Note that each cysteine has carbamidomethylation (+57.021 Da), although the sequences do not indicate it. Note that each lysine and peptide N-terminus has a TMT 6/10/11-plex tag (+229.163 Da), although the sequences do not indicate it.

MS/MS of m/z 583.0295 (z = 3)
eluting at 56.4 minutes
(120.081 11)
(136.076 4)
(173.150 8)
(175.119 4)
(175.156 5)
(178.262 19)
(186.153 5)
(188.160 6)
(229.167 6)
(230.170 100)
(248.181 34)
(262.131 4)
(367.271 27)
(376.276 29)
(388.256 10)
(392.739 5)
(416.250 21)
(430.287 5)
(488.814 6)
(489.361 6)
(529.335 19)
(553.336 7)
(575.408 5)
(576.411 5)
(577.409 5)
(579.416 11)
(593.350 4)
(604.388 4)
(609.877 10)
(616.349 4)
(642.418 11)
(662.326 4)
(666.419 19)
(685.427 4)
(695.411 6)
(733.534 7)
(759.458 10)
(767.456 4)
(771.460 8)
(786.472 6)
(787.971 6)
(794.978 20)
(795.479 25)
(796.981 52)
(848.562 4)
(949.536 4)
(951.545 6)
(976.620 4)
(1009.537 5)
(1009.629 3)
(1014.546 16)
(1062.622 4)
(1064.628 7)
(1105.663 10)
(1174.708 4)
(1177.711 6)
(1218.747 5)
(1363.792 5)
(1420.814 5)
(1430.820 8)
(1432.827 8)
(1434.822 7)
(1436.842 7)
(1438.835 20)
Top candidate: WLIEQDKK (confidence 99%)
Modified residues: only the fixed ones
Chemical formula: C73[13C]12H138N15[15N]3O20
Monoisotopic mass: 1746.0648 Da
Matched intensity: 44%
Order not fixed by the main ion series: none
Labelled peaks: 230.170 = whole tag; 376.276 = y1; 367.271 = y2++; 416.250 = b1; 529.335 = b2; 666.419 = y7++; 1014.546 = b6; 642.418 = b3; 1105.663 = y5; 609.877 = y6++; 388.256 = a1; 771.460 = b4; 553.336 = y5++; 733.534 = y2; 488.814 = y4++; 1218.747 = y6; 976.620 = y4; 848.562 = y3

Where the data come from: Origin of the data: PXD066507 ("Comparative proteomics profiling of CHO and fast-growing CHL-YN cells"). Biological source: Cricetulus griseus. Peptides were generated by digestion with trypsin. Fragmentation: HCD; instrument: Orbitrap Fusion Lumos.